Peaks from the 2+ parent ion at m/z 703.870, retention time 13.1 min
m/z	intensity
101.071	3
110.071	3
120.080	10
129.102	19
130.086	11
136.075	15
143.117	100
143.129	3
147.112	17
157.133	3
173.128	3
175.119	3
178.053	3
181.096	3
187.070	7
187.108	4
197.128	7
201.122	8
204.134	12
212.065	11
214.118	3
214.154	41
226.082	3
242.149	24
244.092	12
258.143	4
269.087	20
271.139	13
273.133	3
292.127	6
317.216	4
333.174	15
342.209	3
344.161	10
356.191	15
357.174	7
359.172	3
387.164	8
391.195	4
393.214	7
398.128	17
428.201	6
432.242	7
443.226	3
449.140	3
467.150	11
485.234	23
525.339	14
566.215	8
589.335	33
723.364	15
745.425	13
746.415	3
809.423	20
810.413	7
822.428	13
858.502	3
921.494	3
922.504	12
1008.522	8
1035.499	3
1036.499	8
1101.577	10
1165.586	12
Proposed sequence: (+57.02)-IANEIGYPVM(+15.99)VK, probability 0.75
Identified fragments: 143.117 [a1], 214.154 [a2], 589.335 [y5], 242.149 [b2], 485.234 [b4], 809.423 [y7], 129.102 [y1-H2O], 147.112 [y1], 356.191 [b3], 136.075 [imm(Y)], 525.339 [y5-CH4SO], 745.425 [y7-CH4SO], 244.092 [internal NE], 1165.586 [y10], 922.504 [y8], 130.086 [y1-NH3], 344.161 [internal PVM(+15.99)], 197.128 [internal PV], 357.174 [internal NEI], 393.214 [y3], 858.502 [y8-CH4SO], 226.082 [internal NE-H2O]

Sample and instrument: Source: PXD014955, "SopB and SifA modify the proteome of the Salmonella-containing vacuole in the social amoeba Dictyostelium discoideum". The study's record names Dictyostelium discoideum and Salmonella enterica subsp. enterica serovar Typhimurium str. 14028S. Sample conditions: fraction: gel slice 4. Enzymatic digestion was performed using trypsin. Spectra from Q Exactive, fragmentation method HCD.